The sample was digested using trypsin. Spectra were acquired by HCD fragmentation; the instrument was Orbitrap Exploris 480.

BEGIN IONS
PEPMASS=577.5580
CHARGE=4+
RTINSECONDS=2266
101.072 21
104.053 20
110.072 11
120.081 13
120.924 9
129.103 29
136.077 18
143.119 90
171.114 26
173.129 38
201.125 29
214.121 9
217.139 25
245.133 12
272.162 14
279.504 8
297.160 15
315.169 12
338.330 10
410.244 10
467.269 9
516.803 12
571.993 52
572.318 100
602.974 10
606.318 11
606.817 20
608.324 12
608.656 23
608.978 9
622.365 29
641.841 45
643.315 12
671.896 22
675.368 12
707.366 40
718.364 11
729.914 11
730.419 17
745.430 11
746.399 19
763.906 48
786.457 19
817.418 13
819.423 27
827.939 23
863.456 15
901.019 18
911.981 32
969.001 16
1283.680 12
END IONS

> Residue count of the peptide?
22 residues long.

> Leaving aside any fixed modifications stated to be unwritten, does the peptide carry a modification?
No reportable modification.

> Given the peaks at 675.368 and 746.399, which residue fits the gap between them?
Delta = 71.031; match: alanine (A) (residue mass 71.037).

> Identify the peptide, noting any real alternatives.
1. GITVNPAQLMAGISHAAWREGK, probability 99%

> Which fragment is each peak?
[(101.07, "immonium Q"), (104.05, "immonium M"), (110.07, "immonium H"), (129.10, "y1-H2O"), (143.12, "a2"), (171.11, "b2"), (173.13, "int TV-CO"), (201.13, "int TV"), (214.12, "int VN"), (217.14, "int LM-CO"), (245.13, "int LM"), (272.16, "b3"), (297.16, "int PAQ"), (315.17, "y3-H2O"), (410.24, "int PAQL"), (467.27, "b5-H2O"), (606.32, "y11++"), (608.32, "y17+++"), (608.66, "y17+++ isotope"), (641.84, "y12++"), (675.37, "y5"), (707.37, "y13++"), (746.40, "y6"), (763.91, "y14++"), (819.42, "y15-NH3++"), (827.94, "y15++"), (863.46, "y16++"), (911.98, "y17++"), (969.00, "y18++")]

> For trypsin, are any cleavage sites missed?
After R19; 1 in total.